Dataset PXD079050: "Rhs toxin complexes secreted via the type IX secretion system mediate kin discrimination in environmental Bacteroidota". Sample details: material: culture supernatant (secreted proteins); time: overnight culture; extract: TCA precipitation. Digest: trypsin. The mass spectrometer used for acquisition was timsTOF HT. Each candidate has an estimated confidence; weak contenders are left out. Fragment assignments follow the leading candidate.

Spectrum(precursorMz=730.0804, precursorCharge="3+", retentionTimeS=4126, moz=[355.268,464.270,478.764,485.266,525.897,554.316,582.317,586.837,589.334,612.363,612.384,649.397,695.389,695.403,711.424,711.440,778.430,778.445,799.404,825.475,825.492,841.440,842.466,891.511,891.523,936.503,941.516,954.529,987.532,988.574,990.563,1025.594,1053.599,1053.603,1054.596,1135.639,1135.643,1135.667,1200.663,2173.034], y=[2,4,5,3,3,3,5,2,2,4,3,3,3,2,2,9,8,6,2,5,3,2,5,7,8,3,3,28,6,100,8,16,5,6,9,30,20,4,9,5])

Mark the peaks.
988.574 y8+, 1135.639 y9+, 954.529 b9+, 1025.594 a10+, 1200.663 b11+, 711.440 b7+, 778.430 y6+, 891.523 y7+, 1053.599 b10+, 582.317 int PIEEL, 825.475 b8+, 612.363 b6+, 649.397 y5+, 936.503 b9-H2O+

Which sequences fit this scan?
#1 AKEIGLVNEVFPIEELLFK - 0.99

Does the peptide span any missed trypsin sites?
The missed-cleavage count is 1, with no cut after K2.

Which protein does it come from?
Enoyl-CoA hydratase (D1632_00905, A0A3M7LGB2), residues 174 to 192.

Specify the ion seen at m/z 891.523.
m/z 891.523 is identified as y7+, representing the last 7 residues (IEELLFK), charge 1+.